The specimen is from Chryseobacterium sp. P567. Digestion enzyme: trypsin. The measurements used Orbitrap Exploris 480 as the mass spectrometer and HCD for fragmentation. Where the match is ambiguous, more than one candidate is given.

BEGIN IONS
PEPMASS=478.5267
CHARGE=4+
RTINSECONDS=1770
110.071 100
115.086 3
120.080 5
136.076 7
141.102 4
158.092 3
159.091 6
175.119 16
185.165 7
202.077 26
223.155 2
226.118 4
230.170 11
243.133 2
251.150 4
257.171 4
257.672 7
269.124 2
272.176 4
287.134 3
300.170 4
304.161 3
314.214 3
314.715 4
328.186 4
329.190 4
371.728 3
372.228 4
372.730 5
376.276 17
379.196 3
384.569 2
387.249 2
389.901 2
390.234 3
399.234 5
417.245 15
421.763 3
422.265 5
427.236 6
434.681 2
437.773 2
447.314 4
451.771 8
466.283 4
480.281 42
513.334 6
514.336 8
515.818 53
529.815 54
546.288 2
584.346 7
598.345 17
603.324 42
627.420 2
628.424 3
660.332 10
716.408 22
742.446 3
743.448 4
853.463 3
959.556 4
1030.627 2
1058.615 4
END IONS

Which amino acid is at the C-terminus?
Arginine, R.

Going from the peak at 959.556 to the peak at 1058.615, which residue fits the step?
The residue mass of valine (V) is 99.068, which matches the gap of 99.059.

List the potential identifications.
(tmt)-K(tmt)EGEGVHLWLER
Match probability: 99%

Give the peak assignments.
175.119 [y1+], 304.161 [y2+], 417.245 [y3+], 603.324 [y4+], 716.408 [y5+], 853.463 [y6+], 427.236 [y6++], 387.249 [b3++], 451.771 [b4++], 959.556 [b5+], 480.281 [b5++], 1058.615 [b6+], 529.815 [b6++], 598.345 [b7++], 399.234 [b7+++], 158.092 [y1-NH3+], 287.134 [y2-NH3+], 1030.627 [a6+], 223.155 [internal HL-CO], 243.133 [internal LE], 251.150 [internal HL], 272.176 [internal LW-CO], 300.170 [internal LW], 110.071 [imm H], 159.091 [imm W], 230.170 [intact tag]

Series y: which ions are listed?
y1, y2, y3, y4, y5 and y6.

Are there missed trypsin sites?
1: after K1.

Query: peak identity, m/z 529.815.
m/z 529.815 represents b6++, namely the first 6 residues (KEGEGV), charge 2+.